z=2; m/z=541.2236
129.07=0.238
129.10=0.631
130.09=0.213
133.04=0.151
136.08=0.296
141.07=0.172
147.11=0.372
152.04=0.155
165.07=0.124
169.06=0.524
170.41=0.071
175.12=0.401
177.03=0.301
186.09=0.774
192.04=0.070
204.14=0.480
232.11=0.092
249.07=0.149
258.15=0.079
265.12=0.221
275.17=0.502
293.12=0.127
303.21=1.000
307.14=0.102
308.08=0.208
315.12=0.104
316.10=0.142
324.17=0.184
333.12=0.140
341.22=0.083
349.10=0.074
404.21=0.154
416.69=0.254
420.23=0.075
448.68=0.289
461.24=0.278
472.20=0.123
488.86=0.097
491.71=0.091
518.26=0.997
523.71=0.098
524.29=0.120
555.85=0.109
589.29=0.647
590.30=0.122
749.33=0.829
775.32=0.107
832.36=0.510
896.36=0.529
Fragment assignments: 129.07 = AG internal, 129.10 = y1-H2O+, 130.09 = y1-NH3+, 133.04 = imm C(cam), 147.11 = y1+, 169.06 = b2-NH3+, 186.09 = b2+, 204.14 = y2+, 258.15 = y3-NH3+, 275.17 = y3+, 308.08 = M(ox)C(cam) internal, 316.10 = b3-NH3+, 333.12 = b3+, 404.21 = y4+, 416.69 = y9-CH4SO++, 448.68 = y9++, 461.24 = y5+, 518.26 = y6+, 589.29 = y7+, 749.33 = y8+, 832.36 = y9-CH4SO+, 896.36 = y9+
Candidate: GQM(ox)C(cam)AGGEAGK - secure
Mods: oxidation on M3 and carbamidomethylation on C4
Elemental formula: C40H68N14O17S2
Monoisotopic mass: 1080.4328 Da
Intensity explained: 66%
Cleavages seen: 9 of 10
Precursor neutral mass: 1080.433 Da
Residues the ladder does not order: G1-Q2

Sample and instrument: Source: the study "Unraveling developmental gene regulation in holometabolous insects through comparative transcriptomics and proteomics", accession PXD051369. Species: Bombyx mori. Sample details: material: whole animal; time: pupa, day 3 post-pupation; stage: pupa. Proteins were digested with trypsin. Measured on Orbitrap Exploris 480 (HCD).